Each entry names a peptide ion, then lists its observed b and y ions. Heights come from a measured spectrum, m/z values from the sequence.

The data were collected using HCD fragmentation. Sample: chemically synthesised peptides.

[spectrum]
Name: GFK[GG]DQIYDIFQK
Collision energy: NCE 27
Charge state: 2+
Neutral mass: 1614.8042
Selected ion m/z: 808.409
Peak	m/z (Th)	abundance	assignment
1	147.11	17	y1+
2	275.17	16	y2+
3	422.24	62	y3+
4	447.24	73	b3+
5	535.32	26	y4+
6	562.26	20	b4+
7	650.35	30	y5+
8	690.32	14	b5+
9	706.36	82	y10++
10	779.90	27	y11++
11	803.40	34	b6+
12	813.41	79	y6+
13	926.50	36	y7+
14	966.47	13	b7+
15	1054.56	32	y8+
16	1081.49	14	b8+
17	1169.58	100	y9+
18	1194.58	31	b9+
19	1341.65	12	b10+
20	1411.72	8	y10+
21	1469.71	7	b11+

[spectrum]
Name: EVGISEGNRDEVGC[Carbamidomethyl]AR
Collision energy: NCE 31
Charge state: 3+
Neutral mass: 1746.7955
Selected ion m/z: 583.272
Peak	m/z (Th)	abundance	assignment
1	175.12	3	y1+
2	229.12	4	b2+
3	286.14	4	b3+
4	463.21	5	y4+
5	562.28	5	y5+
6	567.26	18	y10++
7	631.78	12	y11++
8	675.30	100	y12++
9	691.32	2	y6+
10	731.84	7	y13++
11	751.83	3	b14++
12	760.35	67	y14++
13	806.35	2	y7+

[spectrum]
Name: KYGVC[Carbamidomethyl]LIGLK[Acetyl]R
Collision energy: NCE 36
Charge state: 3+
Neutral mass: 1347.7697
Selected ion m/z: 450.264
Peak	m/z (Th)	abundance	assignment
1	175.12	13	y1+
2	229.66	1	y3++
3	292.17	1	b2+
4	304.65	1	b5++
5	345.22	11	y2+
6	349.19	1	b3+
7	448.26	13	b4+
8	458.31	6	y3+
9	515.33	100	y4+
10	608.29	17	b5+
11	628.41	25	y5+
12	721.37	13	b6+
13	741.50	4	y6+

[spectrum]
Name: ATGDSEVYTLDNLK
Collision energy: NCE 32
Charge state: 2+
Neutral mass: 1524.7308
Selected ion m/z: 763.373
Peak	m/z (Th)	abundance	assignment
1	147.11	17	y1+
2	173.09	27	b2+
3	260.20	7	y2+
4	345.14	12	b4+
5	374.24	22	y3+
6	432.17	6	b5+
7	489.27	26	y4+
8	561.22	8	b6+
9	602.35	28	y5+
10	660.28	6	b7+
11	703.40	47	y6+
12	866.46	100	y7+
13	965.53	44	y8+
14	1037.48	2	b10+
15	1094.57	22	y9+
16	1181.60	23	y10+
17	1296.63	9	y11+
18	1353.65	29	y12+

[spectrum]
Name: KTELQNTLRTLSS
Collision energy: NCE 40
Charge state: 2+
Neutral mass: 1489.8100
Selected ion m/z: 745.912
Peak	m/z (Th)	abundance	assignment
1	106.05	5	y1+
2	193.08	20	y2+
3	230.15	25	b2+
4	359.19	18	b3+
5	472.28	10	b4+
6	542.81	10	b9++
7	563.31	33	y5+
8	593.33	8	b10++
9	600.34	5	b5+
10	676.40	35	y6+
11	714.38	8	b6+
12	777.45	40	y7+
13	891.49	100	y8+
14	928.51	12	b8+
15	1019.55	97	y9+
16	1132.63	73	y10+
17	1261.67	60	y11+
18	1362.72	53	y12+

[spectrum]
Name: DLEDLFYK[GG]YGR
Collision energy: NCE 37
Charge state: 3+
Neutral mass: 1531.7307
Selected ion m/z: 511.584
Peak	m/z (Th)	abundance	assignment
1	175.12	10	y1+
2	229.12	32	b2+
3	232.14	24	y2+
4	319.17	3	y4++
5	358.16	25	b3+
6	395.20	80	y3+
7	400.71	10	y5++
8	473.19	11	b4+
9	474.24	6	y6++
10	530.78	2	y7++
11	586.27	3	b5+
12	637.34	68	y4+
13	733.34	1	b6+
14	800.40	100	y5+
15	947.47	57	y6+
16	1060.56	8	y7+
17	1175.58	2	y8+

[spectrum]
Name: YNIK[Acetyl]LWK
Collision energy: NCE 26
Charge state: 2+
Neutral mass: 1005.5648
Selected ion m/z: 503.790
Peak	m/z (Th)	abundance	assignment
1	147.11	27	y1+
2	278.11	81	b2+
3	333.19	33	y2+
4	365.24	9	y5++
5	391.20	14	b3+
6	422.26	4	y6++
7	446.28	31	y3+
8	561.30	9	b4+
9	616.38	71	y4+
10	674.39	9	b5+
11	729.47	100	y5+
12	843.51	63	y6+
13	860.47	6	b6+

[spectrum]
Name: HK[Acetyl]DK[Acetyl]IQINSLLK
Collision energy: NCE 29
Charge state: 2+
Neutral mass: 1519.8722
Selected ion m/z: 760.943
Peak	m/z (Th)	abundance	assignment
1	147.11	35	y1+
2	260.20	40	y2+
3	308.17	94	b2+
4	373.28	10	y3+
5	417.73	19	b6++
6	423.20	16	b3+
7	460.31	14	y4+
8	474.27	24	b7++
9	531.29	17	b8++
10	574.36	27	y5+
11	574.81	72	b9++
12	593.30	29	b4+
13	631.35	3	b10++
14	687.44	23	y6+
15	692.41	38	y11++
16	706.39	51	b5+
17	815.50	36	y7+
18	834.45	52	b6+
19	928.58	27	y8+
20	947.53	41	b7+
21	1061.57	14	b8+
22	1098.69	23	y9+
23	1148.61	30	b9+
24	1213.72	100	y10+
25	1261.69	32	b10+
26	1374.77	26	b11+
27	1383.82	35	y11+